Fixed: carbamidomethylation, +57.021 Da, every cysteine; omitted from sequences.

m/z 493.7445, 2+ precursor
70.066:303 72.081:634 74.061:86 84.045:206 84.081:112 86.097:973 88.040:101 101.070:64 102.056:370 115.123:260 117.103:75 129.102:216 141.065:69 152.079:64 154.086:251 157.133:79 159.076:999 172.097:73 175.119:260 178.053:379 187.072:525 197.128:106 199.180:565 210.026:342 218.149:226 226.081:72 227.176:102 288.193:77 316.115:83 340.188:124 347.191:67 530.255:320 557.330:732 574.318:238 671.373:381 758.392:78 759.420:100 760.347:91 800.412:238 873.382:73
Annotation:
70.066 → immonium P
84.045 → immonium E-H2O
84.081 → immonium K-NH3
86.097 → immonium L/I
88.040 → a1+
102.056 → immonium E
129.102 → y1-H2O+
159.076 → a2+
187.072 → b2+
218.149 → y2+
316.115 → b3+
340.188 → int PLE
347.191 → y3+
557.330 → y5+
671.373 → y6+
800.412 → y7+
Interpretation: DAENPLEAK
Estimated confidence: very high, 99%
Monoisotopic mass: 985.4716 Da; Matched intensity: 56%; Backbone bonds with an ion: 5 of 8; Taxon: Amycolatopsis mediterranei; Measured neutral mass: 985.474 Da; Order taken from the database: D1-A2, P5-L6, A8-K9

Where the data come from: Taxonomy: Amycolatopsis mediterranei S699. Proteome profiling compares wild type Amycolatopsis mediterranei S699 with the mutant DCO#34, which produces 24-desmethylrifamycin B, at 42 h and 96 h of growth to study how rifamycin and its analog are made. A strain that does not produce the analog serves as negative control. Protease: trypsin. The measurements were made on Q Exactive.